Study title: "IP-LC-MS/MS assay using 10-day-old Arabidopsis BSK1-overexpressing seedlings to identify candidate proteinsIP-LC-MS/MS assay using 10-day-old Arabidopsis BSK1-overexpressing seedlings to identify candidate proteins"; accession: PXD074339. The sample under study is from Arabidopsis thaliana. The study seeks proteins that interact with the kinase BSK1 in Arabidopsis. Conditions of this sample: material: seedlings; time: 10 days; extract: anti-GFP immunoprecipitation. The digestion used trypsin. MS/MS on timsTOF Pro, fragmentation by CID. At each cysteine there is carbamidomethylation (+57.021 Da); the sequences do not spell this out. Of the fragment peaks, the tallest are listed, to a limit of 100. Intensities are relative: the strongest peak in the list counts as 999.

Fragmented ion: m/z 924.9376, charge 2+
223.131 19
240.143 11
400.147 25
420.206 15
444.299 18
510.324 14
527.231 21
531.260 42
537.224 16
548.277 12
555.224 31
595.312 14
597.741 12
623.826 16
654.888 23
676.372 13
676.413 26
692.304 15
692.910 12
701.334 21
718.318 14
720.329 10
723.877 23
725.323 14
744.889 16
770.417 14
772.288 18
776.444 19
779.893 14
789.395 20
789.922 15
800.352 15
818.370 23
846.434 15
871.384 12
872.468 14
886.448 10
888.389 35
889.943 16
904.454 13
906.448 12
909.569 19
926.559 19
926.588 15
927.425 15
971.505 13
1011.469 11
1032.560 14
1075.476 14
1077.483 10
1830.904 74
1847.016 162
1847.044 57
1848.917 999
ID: SADSGHYVAWVKQESGK [good]
Modifications: none | Chemical formula: C81H121N23O27 | Calculated monoisotopic mass: 1847.8802 Da | Error: -10.6 ppm | Intensity explained: 56% | Backbone bonds with an ion: 7 of 16 | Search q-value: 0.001 | Measured neutral mass: 1847.861 Da
Assignments:
- 400.147: b(5)-H2O
- 420.206: y(4)
- 527.231: a(6)
- 548.277: y(5)
- 555.224: b(6)
- 676.372: y(6)
- 744.889: y(13)++
- 779.893: y(14)-NH3++
- 888.389: b(9)
- 1032.560: y(9)
- 1848.917: precursor